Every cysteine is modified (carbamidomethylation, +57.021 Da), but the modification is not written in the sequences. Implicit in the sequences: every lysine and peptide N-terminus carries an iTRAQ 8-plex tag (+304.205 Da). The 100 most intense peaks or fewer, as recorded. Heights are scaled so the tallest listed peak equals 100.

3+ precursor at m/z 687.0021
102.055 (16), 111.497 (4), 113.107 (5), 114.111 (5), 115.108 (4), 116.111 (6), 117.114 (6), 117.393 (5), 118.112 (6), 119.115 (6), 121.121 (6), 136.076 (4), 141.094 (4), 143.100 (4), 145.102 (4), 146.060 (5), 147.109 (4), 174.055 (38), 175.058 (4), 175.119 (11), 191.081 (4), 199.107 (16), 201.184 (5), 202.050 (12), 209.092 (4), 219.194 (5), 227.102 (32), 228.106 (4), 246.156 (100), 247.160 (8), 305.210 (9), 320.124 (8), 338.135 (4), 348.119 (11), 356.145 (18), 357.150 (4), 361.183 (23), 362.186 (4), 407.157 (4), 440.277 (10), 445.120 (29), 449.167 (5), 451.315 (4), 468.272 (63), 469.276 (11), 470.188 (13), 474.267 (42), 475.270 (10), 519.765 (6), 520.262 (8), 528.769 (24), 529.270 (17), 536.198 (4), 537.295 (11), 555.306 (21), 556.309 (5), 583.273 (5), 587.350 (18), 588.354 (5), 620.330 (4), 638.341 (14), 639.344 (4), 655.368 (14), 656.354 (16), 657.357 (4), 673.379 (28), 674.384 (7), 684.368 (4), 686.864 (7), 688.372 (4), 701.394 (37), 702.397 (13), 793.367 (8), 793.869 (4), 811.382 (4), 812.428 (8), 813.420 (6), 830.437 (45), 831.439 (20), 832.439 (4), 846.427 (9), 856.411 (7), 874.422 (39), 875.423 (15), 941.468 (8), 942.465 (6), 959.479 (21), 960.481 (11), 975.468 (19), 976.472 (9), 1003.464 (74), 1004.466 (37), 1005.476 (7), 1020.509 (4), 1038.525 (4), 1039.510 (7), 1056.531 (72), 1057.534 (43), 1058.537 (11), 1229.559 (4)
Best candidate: YSTW(diox)EPEENILDAR (highly likely, 90%)
PTMs: dioxidation on W4 | Molecular formula: C83[13C]7H135N22[15N]O32 | Theoretical neutral mass: 2057.9849 Da | Precursor mass error: -0.2 ppm | Cleavages seen: 13 of 13 | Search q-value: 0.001 | Measured neutral mass: 2057.984 Da
Annotated peaks: imm E at 102.06 | reporter at 113.11 | reporter at 114.11 | reporter at 115.11 | reporter at 116.11 | reporter at 117.11 | reporter at 118.11 | reporter at 119.12 | reporter at 121.12 | imm Y at 136.08 | y1 at 175.12 | EP-CO internal at 199.11 | EP-H2O internal at 209.09 | EP internal at 227.10 | EP internal iso1 at 228.11 | y2 at 246.16 | y2 iso1 at 247.16 | whole tag at 305.21 | TW(diox) internal at 320.12 | EPE-H2O internal at 338.14 | W(diox)E internal at 348.12 | EPE internal at 356.15 | EPE internal iso1 at 357.15 | y3 at 361.18 | y3 iso1 at 362.19 | STW(diox) internal at 407.16 | a1 at 440.28 | TW(diox)E internal at 449.17 | b1 at 468.27 | b1 iso1 at 469.28 | PEEN internal at 470.19 | y4 at 474.27 | y4 iso1 at 475.27 | y9-H2O++ at 519.77 | y9-NH3++ at 520.26 | y9++ at 528.77 | y9++ iso1 at 529.27 | STW(diox)E internal at 536.20 | b2-H2O at 537.30 | b2 at 555.31 | b2 iso1 at 556.31 | PEENI internal at 583.27 | y5 at 587.35 | y5 iso1 at 588.35 | b3-H2O at 638.34 | b3-H2O iso1 at 639.34 | b3 at 656.35 | b3 iso1 at 657.36 | y6-NH3 at 684.37 | y6 at 701.39 | y6 iso1 at 702.40 | y7-H2O at 812.43 | y7-H2O iso1 at 813.42 | y7 at 830.44 | y7 iso1 at 831.44 | y7 iso2 at 832.44 | a4 at 846.43 | b4-H2O at 856.41 | b4 at 874.42 | b4 iso1 at 875.42 | y8-H2O at 941.47 | y8-H2O iso1 at 942.47 | y8 at 959.48 | y8 iso1 at 960.48 | a5 at 975.47 | a5 iso1 at 976.47 | b5 at 1003.46 | b5 iso1 at 1004.47 | b5 iso2 at 1005.48 | y9-H2O at 1038.53 | y9-NH3 at 1039.51 | y9 at 1056.53 | y9 iso1 at 1057.53 | y9 iso2 at 1058.54 | b7 at 1229.56

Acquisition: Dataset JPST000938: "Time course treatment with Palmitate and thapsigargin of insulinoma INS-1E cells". The sample analysed here came from Rattus rattus. Conditions of this sample: material: INS-1E insulinoma cells; strain: INS-1E. Cleavage enzyme: trypsin. Fragmentation by HCD; spectra measured on LTQ Orbitrap Velos.